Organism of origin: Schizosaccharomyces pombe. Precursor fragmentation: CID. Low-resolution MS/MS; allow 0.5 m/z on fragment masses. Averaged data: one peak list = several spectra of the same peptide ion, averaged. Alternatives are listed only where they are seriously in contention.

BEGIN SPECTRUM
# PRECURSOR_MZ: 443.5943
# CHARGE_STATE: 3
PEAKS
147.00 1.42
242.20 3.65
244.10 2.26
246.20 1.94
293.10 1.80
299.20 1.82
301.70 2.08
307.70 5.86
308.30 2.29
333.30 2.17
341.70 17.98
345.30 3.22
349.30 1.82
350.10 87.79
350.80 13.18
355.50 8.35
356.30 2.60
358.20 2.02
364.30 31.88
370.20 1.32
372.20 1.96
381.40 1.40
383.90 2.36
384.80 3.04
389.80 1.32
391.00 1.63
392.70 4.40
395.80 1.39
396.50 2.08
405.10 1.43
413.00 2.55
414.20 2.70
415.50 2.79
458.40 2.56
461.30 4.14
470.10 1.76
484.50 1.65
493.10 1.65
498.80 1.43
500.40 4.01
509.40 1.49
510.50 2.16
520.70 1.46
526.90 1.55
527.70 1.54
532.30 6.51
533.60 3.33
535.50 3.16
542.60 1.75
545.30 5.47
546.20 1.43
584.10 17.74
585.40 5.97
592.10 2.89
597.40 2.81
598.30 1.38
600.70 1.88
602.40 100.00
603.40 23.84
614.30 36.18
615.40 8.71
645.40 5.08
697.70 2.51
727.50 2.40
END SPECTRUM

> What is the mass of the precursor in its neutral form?
A neutral mass of 1327.761 Da follows from (m/z − 1.00728) × 3.

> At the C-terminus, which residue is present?
Lysine, K.

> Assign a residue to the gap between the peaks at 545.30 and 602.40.
The spacing comes out at 57.10. That corresponds to glycine (G), residue mass 57.02.

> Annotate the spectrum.
y3 +VVK 345.30; y4 +L 458.40; y5 +S 545.30; y6 +G 602.40; y6++ 301.70; y7++ +I 358.20; y8++ +N 415.50; b4 500.40; b5 +N 614.30; b5++ 307.70; b6 +I 727.50; b6++ 364.30; b7++ +G 392.70; y6-NH3 585.40; b6-H2O++ 355.50; y5 M+1 546.20; y6 M+1 603.40; b5 M+1 615.40

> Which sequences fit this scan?
1. KGWQNIGSLVVK [0.99]